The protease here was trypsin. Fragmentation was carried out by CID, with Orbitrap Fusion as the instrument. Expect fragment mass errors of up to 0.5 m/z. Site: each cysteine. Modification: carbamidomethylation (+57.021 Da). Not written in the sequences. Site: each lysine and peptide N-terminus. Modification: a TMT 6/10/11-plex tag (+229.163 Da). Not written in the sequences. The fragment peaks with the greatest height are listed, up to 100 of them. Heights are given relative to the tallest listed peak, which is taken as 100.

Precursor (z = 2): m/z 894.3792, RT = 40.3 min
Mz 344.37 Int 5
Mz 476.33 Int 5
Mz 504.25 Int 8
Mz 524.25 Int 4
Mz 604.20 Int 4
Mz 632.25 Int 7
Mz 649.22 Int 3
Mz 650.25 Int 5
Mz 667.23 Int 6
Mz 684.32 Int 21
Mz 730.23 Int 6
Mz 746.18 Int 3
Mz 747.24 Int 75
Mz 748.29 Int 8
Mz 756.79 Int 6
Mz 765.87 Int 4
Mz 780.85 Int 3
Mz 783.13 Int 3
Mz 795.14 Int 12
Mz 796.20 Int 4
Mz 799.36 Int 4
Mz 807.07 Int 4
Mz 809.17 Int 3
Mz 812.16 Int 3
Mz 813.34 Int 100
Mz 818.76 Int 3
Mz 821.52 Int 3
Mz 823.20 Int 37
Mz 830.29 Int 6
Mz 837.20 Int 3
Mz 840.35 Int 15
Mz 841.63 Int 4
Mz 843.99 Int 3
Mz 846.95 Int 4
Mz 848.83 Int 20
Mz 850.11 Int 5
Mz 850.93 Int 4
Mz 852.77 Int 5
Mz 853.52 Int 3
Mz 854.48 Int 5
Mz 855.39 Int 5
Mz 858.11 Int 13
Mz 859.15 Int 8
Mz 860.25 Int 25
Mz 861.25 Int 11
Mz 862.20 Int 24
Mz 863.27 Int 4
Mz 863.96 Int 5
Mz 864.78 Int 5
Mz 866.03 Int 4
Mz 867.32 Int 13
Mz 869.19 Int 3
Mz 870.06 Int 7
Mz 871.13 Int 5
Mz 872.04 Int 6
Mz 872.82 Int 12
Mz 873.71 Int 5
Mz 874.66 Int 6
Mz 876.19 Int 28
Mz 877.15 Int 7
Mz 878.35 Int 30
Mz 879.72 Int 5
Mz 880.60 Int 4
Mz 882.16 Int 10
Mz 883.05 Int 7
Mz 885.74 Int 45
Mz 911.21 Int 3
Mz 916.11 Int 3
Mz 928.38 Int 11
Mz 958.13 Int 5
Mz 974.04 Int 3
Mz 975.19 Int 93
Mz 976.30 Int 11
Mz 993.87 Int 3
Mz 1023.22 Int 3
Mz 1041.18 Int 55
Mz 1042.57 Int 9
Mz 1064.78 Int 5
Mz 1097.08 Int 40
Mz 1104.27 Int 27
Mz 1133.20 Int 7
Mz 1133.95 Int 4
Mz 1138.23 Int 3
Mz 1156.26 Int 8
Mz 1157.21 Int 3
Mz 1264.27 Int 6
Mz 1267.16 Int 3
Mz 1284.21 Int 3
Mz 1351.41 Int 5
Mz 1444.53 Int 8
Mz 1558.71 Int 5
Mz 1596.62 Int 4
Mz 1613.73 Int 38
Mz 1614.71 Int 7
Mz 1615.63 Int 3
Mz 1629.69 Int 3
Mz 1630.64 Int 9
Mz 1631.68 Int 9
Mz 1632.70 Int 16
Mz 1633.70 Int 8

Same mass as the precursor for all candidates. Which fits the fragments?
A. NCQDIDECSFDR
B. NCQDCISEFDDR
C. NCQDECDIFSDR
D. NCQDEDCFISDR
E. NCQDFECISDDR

Pick A, NCQDIDECSFDR. Ion types: b and y; matched: 18 for A, 9 for B, 12 for C, 10 for D and 10 for E.

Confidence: near certain
Fragment matches: 524.25 = y4 | 684.32 = y5 | 813.34 = y6 | 928.38 = y7 | 1041.18 = y8 | 1156.26 = y9 | 1444.53 = y11 | 504.25 = b2 | 632.25 = b3 | 747.24 = b4 | 860.25 = b5 | 975.19 = b6 | 1104.27 = b7 | 1351.41 = b9 | 1613.73 = b11 | 667.23 = y5-NH3 | 795.14 = y6-H2O | 911.21 = y7-NH3 | 730.23 = b4-NH3 | 1596.62 = b11-NH3 | 604.20 = a3 | 885.74 = p-H2O++ | 748.29 = b4 isotope | 861.25 = b5 isotope | 976.30 = b6 isotope | 1157.21 = y9 isotope | 1614.71 = b11 isotope